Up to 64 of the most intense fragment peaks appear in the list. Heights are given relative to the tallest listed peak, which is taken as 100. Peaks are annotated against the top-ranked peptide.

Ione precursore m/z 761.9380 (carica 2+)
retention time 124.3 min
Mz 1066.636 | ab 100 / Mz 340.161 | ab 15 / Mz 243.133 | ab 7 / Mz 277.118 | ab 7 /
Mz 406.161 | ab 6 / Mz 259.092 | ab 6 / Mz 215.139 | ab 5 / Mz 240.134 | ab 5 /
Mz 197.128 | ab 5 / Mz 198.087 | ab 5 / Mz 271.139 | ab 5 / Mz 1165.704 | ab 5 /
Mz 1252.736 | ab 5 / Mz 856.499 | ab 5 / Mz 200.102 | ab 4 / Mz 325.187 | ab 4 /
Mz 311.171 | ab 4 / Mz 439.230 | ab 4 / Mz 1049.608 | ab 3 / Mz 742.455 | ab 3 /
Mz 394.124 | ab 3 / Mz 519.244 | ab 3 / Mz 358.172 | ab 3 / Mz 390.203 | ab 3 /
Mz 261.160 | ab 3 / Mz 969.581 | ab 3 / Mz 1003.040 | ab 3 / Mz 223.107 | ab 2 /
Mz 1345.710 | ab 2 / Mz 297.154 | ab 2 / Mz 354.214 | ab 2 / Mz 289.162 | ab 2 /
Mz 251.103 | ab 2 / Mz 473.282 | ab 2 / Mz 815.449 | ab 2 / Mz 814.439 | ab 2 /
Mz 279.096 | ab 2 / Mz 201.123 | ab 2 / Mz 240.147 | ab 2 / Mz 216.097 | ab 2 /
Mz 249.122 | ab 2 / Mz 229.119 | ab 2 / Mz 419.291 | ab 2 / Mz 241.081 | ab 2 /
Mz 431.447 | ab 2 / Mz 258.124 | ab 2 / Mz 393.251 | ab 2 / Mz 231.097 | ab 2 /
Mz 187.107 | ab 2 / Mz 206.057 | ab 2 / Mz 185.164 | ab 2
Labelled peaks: y3 = 289.16 | y5 = 473.28 | y8 = 742.46 | y9 = 856.50 | y10 = 969.58 | y11 = 1066.64 | y12 = 1165.70 | y13 = 1252.74 | b3 = 271.14 | b4 = 358.17 | y11-NH3 = 1049.61 | b4-H2O = 340.16 | b5-H2O = 439.23 | int. SV = 187.11 | int. VP = 197.13 | int. QS-H2O = 198.09 | int. AQ = 200.10 | int. QS = 216.10 | int. PLN = 325.19
Ranking:
1. AAQSVPLNGLVLAGGR: 0.99
Calculated monoisotopic mass: 1521.8627 Da
Precursor error: -0.8 ppm
Cleavages seen: 8 of 15
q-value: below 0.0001
Residues the ladder does not order: A1-Q3, G9-V11, L12-A13, G14-R16

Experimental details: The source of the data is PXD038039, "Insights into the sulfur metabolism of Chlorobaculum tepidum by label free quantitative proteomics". Derived from Chlorobaculum tepidum TLS. The proteins were cleaved with trypsin. The technique used to fragment the peptides was HCD.